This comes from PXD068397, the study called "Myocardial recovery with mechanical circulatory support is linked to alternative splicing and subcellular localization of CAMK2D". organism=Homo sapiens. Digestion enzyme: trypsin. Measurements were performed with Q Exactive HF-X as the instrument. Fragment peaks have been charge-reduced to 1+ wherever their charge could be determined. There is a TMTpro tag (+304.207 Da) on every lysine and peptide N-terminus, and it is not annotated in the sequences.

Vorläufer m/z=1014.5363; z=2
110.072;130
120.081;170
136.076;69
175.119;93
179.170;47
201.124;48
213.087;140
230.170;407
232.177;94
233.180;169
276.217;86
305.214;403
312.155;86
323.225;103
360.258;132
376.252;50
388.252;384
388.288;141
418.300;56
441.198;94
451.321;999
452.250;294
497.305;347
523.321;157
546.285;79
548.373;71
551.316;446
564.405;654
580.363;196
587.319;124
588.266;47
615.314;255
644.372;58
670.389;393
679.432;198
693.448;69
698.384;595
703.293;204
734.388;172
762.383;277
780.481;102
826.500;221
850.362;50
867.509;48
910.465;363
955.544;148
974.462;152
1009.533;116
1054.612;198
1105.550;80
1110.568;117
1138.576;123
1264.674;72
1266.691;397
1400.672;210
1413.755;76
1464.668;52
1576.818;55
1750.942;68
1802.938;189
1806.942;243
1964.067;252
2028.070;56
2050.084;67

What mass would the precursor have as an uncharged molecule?
Neutral mass = 2 × (m/z − 1.00728) = 2027.058 Da.

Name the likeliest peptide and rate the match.
M(+15.99)YFPDVEFDIK
Probability correct: 99%

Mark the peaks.
451.321,y1
564.405,y2
698.384,y9-H2O++
551.316,b2-CH4SO
305.214,intact tag
1266.691,y8
910.465,b5-CH4SO
452.250,b1
762.383,b3
615.314,b2
826.500,y4
1400.672,b9-CH4SO
703.293,int. PDVEFD
1054.612,y6
679.432,y3
734.388,a3
120.081,Imm-F
974.462,b5
955.544,y5
213.087,int. PD
587.319,a2
1138.576,b7-CH4SO
1009.533,b6-CH4SO
441.198,int. PDVE
312.155,int. PDV
1413.755,y9
136.076,Imm-Y
2028.070,p
1576.818,y10
1464.668,b9
588.266,int. PDVEF

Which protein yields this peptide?
Neuroblast differentiation-associated protein AHNAK (AHNAK, Q09666), residues 5088 to 5098.

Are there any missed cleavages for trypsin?
None were missed.

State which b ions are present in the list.
b1, b2, b3, b5 and b9.